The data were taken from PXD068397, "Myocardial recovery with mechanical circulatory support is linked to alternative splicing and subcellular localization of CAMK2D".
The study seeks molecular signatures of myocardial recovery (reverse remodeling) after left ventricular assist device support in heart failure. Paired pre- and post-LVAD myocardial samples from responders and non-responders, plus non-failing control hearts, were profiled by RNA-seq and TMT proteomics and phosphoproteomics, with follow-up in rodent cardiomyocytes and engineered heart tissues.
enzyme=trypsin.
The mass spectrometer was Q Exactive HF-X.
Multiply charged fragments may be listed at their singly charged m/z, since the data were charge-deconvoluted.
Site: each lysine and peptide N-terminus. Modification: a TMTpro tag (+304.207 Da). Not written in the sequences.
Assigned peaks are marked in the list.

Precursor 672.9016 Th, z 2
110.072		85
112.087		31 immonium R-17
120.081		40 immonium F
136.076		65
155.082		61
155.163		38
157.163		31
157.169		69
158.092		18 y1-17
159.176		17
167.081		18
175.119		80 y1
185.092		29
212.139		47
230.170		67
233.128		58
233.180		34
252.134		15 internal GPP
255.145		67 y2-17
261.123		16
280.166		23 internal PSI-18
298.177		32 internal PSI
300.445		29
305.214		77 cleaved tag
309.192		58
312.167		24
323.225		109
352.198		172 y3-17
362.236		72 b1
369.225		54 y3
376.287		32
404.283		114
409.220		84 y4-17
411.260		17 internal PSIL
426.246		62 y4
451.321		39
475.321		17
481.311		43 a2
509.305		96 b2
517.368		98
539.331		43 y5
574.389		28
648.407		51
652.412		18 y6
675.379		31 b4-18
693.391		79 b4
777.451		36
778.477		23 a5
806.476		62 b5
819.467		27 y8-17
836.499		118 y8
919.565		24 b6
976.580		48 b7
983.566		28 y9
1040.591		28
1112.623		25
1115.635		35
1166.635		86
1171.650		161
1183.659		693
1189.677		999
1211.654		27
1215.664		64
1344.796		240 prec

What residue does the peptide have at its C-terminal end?
R = arginine.

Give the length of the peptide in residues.
Its length is 10 residues.

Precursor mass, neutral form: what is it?
Subtract 1.00728 from the m/z and multiply the result by 2: 1343.789 Da.

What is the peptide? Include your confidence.
1. GFPSILGPPR, 99%